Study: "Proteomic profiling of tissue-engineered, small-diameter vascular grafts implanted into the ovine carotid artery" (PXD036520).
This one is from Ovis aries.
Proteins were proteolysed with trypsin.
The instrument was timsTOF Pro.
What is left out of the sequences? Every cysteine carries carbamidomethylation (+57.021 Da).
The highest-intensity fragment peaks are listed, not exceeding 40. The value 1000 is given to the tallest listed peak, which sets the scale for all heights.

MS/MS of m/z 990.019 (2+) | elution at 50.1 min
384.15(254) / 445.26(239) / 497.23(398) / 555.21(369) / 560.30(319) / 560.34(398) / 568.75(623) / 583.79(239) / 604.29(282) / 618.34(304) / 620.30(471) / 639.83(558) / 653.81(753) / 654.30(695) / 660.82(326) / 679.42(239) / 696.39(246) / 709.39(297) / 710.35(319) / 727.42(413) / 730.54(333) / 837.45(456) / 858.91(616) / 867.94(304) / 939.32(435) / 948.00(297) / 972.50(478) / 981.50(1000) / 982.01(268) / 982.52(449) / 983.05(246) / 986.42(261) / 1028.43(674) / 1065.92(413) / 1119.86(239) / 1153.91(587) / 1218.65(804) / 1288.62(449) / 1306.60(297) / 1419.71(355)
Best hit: EMSGDVRDVFVAIVQSVK
Est. probability: 60%
Interpreted peaks: y5 560.34, b10^2 568.75, b12 1306.60, b12^2 653.81, b13 1419.71, b13^2 710.35, y7-NH3 727.42, b12-H2O 1288.62, b16-NH3^2 858.91, precursor-NH3^2 981.50